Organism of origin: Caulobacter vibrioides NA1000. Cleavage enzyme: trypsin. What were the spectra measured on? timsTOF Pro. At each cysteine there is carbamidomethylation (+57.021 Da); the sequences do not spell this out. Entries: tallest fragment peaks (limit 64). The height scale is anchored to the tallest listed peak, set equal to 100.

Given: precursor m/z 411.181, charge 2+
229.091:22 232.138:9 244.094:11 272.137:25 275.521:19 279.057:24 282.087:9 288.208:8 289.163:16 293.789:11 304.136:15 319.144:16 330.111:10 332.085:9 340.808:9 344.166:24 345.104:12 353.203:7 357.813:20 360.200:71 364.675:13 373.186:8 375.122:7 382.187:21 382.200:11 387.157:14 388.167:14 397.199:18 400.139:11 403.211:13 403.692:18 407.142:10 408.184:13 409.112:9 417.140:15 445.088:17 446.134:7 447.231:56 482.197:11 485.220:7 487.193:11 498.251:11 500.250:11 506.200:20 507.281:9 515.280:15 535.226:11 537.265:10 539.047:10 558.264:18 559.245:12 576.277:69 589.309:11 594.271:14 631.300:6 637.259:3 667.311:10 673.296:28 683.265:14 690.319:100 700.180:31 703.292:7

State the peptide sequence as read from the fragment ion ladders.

The uncharged mass of the precursor at m/z 411.181 (2+) is 820.347 Da.

y ladder (C-terminus first), start = water + proton (19.018):
y2 232.138: +213.120 = possibly G + R, or N + V
y3 289.163: +57.025 = G
y4 360.200: +71.037 = A
y5 447.231: +87.031 = S
y6 576.277: +129.046 = E
y7 690.319: +114.042 = N
Gap from the last y ion to MH+: 131.04 = M

So far the sequence reads MNESAG<gap 213.120>, with masses in place of the unread parts.

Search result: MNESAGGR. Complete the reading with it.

GR accounts for the 213.120 gap (calc. 213.123).
Peptide mass: 820.350 Da (calculated).

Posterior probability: 99%
Peak labels: 690.319 (y7) | 360.200 (y4) | 576.277 (y6) | 447.231 (y5) | 673.296 (y7-NH3) | 272.137 (y3-NH3) | 558.264 (y6-H2O) | 289.163 (y3) | 559.245 (y6-NH3) | 232.138 (y2)